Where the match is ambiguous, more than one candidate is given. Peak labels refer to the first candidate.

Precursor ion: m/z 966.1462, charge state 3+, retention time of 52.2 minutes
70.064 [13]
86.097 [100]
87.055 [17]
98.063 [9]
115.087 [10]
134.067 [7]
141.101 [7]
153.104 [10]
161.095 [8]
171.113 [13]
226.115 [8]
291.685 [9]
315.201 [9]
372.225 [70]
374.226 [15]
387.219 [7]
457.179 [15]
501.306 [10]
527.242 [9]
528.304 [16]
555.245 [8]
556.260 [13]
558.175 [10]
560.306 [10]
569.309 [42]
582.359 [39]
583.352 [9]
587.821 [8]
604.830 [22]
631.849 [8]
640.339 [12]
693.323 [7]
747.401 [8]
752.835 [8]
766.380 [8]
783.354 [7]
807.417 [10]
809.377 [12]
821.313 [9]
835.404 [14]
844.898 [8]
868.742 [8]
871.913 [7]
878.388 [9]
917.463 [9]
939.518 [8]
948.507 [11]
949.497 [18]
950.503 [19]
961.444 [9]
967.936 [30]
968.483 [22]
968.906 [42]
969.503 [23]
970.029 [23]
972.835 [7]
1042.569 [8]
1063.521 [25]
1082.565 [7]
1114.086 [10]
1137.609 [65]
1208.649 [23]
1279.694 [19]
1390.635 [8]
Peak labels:
- imm(P), 70.064
- imm(L/I), 86.097
- imm(N), 87.055
- y6(2+), 291.685
- y4, 372.225
- b5, 528.304
- internal PTEEV, 556.260
- y11-H2O(2+), 560.306
- y11(2+), 569.309
- y6, 582.359
- y12(2+), 604.830
- y13(2+), 640.339
- b8, 835.404
- y18(2+), 917.463
- y9, 939.518
- b9, 948.507
- b10, 1063.521
- y11, 1137.609
- y12, 1208.649
- y13, 1279.694
- b13, 1390.635
Candidate peptides:
#1 LSDVLSGYIDPDDNIAAPTEEVPIPGAK (90%)
Chemical formula: C128H202N30O46
Calculated mass: 2895.4389 Da
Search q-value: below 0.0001

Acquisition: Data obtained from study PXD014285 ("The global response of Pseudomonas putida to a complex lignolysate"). organism=Pseudomonas putida KT2440. Sample details: strain: KT2440; material: cell pellet; time: 10 hours. Enzyme: trypsin. Recorded on 6550 iFunnel Q-TOF LC/MS.